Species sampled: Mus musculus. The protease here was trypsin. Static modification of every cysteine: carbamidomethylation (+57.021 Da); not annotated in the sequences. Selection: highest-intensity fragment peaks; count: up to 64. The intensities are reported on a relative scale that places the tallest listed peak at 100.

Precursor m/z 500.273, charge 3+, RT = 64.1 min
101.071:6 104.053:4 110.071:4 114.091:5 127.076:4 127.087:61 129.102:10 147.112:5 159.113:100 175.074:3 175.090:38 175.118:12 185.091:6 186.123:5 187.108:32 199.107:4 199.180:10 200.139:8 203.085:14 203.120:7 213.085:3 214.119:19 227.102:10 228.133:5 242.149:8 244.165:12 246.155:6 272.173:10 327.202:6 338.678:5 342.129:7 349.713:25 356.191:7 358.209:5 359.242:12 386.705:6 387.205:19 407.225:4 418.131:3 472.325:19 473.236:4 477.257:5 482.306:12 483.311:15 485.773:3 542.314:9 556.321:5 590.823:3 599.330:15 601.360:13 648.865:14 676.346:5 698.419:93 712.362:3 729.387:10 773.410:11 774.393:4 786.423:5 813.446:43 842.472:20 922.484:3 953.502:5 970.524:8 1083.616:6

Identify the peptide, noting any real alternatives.
AMVNLQIQKDNPK
Probability correct: 0.99

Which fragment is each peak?
101.07	immonium Q
104.05	immonium M
129.10	y1-H2O
147.11	y1
175.09	a2
203.09	b2
244.17	y2
327.20	int. VNL
356.19	y6-H2O++
358.21	y3
473.24	y4
477.26	y8-NH3++
485.77	y8++
542.31	y9++
590.82	y10-NH3++
599.33	y10++
648.87	y11++
712.36	y6-NH3
729.39	y6
842.47	y7
953.50	y8-NH3
970.52	y8
1083.62	y9

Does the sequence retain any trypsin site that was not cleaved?
Yes, 1; the enzyme did not cut after K9.

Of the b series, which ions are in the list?
b2.